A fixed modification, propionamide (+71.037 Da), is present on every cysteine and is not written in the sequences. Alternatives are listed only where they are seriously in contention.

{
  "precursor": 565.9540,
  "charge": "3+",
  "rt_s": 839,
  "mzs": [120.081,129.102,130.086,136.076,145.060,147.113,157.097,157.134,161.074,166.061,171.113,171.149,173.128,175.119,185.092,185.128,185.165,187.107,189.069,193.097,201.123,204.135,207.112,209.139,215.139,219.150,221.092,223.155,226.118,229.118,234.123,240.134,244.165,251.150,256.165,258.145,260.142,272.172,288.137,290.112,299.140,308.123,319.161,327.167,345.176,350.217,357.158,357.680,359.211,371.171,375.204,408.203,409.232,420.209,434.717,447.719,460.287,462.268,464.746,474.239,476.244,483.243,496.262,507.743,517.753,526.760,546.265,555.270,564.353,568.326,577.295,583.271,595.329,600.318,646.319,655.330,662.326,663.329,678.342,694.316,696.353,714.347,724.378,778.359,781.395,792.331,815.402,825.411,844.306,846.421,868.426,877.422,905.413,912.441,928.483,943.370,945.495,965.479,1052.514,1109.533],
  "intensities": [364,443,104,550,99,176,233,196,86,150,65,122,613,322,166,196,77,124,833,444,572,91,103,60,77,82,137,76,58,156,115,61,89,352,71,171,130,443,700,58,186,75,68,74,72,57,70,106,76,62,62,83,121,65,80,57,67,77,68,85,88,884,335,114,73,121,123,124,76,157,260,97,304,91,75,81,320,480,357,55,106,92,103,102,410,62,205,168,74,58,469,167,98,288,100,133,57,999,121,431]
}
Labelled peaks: 965.479 = b8; 483.243 = b8 2+; 868.426 = y8; 272.172 = y2; 175.119 = y1; 185.128 = a2; 258.145 = internal-LGS; 714.347 = y7-NH3; 655.330 = b12 2+; 434.717 = y8 2+; 646.319 = b12-H2O 2+; 345.176 = internal-LGSS; 240.134 = internal-LGS-H2O
Peptide: [Acetyl]-VALCSLQHLGSSDPR (strong, 90%)
Molecular formula: C71H118N22O24S
Theoretical neutral mass: 1694.8410 Da
Mass error: -0.5 ppm
Bonds covered: 5 of 14
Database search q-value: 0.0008
From protein: Isoform 2 of Glucose-6-phosphate isomerase (GPI, P06744-2)
Location: 2-16
Species: Homo sapiens
Neutral mass: 1694.840 Da
Residues whose order the peaks leave open: V1-Q7, L9-S12
Likely co-fragmented peptide: GYSFTTTAER, charge 2, m/z 566.77; its peaks: 221.092 = b2; 308.123 = b3; 476.244 = y4; 577.295 = y5; 678.342 = y6; 825.411 = y7; 912.441 = y8

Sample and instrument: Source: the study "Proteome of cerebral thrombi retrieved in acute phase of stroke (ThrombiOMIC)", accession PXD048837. The biological source of the sample is Homo sapiens. Conditions of this sample: material: cerebral thrombus; clinical group: acute ischemic stroke with large vessel occlusion; treatment: mechanical thrombectomy; extract: gel portion 130-40 kDa, in-gel tryptic digest. Proteins were proteolysed with trypsin. Instrument = Q Exactive; fragmentation = HCD.